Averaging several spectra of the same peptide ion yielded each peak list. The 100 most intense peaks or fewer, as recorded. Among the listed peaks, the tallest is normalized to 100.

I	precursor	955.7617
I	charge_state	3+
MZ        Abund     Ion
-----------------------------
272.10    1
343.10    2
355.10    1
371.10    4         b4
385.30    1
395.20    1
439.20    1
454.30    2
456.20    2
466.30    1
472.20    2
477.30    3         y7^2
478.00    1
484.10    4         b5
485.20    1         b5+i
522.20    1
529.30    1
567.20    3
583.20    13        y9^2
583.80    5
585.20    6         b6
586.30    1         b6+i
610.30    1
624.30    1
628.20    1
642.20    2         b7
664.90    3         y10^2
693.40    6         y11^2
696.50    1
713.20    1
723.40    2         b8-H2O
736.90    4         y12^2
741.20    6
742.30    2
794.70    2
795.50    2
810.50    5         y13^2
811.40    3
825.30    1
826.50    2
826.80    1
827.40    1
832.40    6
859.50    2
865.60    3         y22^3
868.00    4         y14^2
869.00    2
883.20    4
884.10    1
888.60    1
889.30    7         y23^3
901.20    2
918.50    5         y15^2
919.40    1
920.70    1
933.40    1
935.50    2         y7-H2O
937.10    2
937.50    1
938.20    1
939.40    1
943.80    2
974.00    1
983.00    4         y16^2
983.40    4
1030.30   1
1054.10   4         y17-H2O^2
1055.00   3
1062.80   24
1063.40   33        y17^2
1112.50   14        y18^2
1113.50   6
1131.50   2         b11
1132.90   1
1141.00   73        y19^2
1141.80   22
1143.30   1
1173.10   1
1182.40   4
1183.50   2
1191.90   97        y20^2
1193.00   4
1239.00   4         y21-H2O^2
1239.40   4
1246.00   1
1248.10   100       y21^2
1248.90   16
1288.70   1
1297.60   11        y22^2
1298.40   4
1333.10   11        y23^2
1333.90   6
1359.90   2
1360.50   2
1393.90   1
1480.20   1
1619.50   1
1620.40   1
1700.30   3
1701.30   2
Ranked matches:
* AEAVITGVC[Carbamidomethyl]ETDFSGYPDC[Carbamidomethyl]RDEFVK (confidence 0.99)
Mods: carbamidomethylation on C9 and carbamidomethylation on C19
Elemental formula: C123H185N31O44S2
Calculated monoisotopic mass: 2864.2633 Da
Share of listed intensity explained: 69%
From protein: 7-cyano-7-deazaguanine synthase (queC, P77756)
Protein's organism: Escherichia coli

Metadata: Taxon: Escherichia coli. Ion dissociation was performed by CID. MS2 resolution: low (0.5 m/z tolerance).